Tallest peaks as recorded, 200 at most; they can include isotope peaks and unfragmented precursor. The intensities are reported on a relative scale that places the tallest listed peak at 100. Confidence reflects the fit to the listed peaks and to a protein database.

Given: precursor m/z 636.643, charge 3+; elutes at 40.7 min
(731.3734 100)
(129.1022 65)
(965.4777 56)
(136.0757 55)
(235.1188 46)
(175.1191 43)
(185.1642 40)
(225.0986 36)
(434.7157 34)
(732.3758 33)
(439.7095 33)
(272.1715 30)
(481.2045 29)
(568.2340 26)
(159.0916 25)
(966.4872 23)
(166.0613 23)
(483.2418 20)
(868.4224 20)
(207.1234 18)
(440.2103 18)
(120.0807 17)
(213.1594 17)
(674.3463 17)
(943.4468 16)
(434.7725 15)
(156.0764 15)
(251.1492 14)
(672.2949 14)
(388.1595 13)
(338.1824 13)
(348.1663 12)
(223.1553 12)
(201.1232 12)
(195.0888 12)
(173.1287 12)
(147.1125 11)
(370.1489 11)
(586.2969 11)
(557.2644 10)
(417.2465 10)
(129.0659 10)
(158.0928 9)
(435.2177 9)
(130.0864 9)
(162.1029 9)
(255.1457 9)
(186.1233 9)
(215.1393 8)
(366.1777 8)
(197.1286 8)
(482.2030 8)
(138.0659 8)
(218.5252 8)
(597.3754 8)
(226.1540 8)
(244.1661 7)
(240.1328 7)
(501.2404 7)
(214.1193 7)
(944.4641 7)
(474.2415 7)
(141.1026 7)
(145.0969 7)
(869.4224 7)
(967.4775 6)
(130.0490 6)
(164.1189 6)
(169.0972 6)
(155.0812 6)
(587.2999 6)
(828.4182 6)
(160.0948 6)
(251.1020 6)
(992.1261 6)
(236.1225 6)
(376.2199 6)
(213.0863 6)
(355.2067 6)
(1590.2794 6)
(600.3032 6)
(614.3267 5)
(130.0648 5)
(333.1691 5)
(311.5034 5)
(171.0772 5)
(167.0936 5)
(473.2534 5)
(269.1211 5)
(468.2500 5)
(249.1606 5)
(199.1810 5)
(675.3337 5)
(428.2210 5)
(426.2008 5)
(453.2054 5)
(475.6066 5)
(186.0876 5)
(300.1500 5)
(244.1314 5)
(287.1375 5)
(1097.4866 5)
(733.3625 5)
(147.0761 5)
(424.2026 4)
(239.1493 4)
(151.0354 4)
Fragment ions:
  136.0757 imm(Y)
  158.0928 y1-NH3
  175.1191 y1
  185.1642 a2
  213.1594 b2
  287.1375 y2-NH3
  338.1824 int(SHL)
  366.1777 int(HLD)
  370.1489 int(YSH-H2O)
  376.2199 b3
  388.1595 int(YSH)
  417.2465 y3
  426.2008 y7-NH3^2
  434.7157 y7^2
  435.2177 y7^2 isotope
  453.2054 int(SHLD)
  474.2415 y8-H2O^2
  481.2045 int(HLDD)
  483.2418 y8^2
  501.2404 int(LYSH)
  600.3032 b5
  674.3463 y5
  731.3734 y6
  732.3758 y6 isotope
  828.4182 b7
  868.4224 y7
  869.4224 y7 isotope
  943.4468 b8
  965.4777 y8
  966.4872 y8 isotope
Peptide candidates:
- VLYSHLDDPHGQEIER | 99%
PTMs: none
Formula: C83H126N24O28
Share of listed intensity explained: 43%
Bonds covered: 10 of 15
Precursor neutral mass: 1906.907 Da
Residues whose order the peaks leave open: V1-L2, S4-H5, L6-D7, Q12-E13, I14-E15

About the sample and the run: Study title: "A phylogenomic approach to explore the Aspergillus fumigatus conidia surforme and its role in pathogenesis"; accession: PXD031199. Conditions of this sample: material: conidial surface peptides (trypsin shaving); medium: potato dextrose agar. The proteins were cleaved with trypsin. Tandem mass spectra were obtained on Q Exactive HF.